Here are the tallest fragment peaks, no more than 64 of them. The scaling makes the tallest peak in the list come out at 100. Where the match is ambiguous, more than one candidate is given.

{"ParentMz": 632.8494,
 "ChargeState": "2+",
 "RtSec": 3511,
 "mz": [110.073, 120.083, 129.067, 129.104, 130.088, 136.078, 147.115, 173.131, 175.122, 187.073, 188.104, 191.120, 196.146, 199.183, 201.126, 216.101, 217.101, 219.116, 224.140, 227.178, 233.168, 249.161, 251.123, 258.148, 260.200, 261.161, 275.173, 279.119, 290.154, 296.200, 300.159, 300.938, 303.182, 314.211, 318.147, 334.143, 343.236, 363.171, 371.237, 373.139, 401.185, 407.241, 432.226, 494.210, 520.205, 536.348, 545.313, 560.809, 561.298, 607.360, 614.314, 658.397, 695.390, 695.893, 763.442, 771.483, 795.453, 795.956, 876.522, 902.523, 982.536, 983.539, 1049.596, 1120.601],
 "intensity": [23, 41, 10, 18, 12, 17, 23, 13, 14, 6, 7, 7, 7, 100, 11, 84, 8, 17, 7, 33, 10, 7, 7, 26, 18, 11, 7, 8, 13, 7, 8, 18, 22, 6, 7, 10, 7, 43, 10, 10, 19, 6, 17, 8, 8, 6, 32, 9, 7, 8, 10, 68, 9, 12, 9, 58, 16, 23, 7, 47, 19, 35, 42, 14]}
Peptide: TNFMILLEQR
Confidence: high, 99%
Also possible: nothing close
Modifications: none
Monoisotopic mass: 1263.6645 Da
Share of listed intensity explained: 40%
Cleavages seen: 8 of 9
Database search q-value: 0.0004
Protein's organism: Leuconostoc gelidum
Stretches of unproven order: T1-N2
Peak identities: immonium F at 120.083, y1 at 175.122, a2 at 188.104, b2 at 216.101, y2 at 303.182, b3 at 363.171, y3 at 432.226, b4 at 494.210, y4 at 545.313, y5 at 658.397, y6 at 771.483, y7 at 902.523, y8 at 1049.596

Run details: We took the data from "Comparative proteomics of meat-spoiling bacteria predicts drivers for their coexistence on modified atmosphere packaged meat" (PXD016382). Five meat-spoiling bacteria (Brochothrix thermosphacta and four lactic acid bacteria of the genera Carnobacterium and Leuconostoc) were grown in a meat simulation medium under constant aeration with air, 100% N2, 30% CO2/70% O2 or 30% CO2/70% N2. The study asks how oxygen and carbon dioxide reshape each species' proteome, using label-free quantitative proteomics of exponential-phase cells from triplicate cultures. Sample details: material: bacterial cells; medium: meat simulation medium; time: exponential growth phase. Enzyme used for proteolysis: trypsin. Instrument and fragmentation method: Q Exactive HF-X, HCD.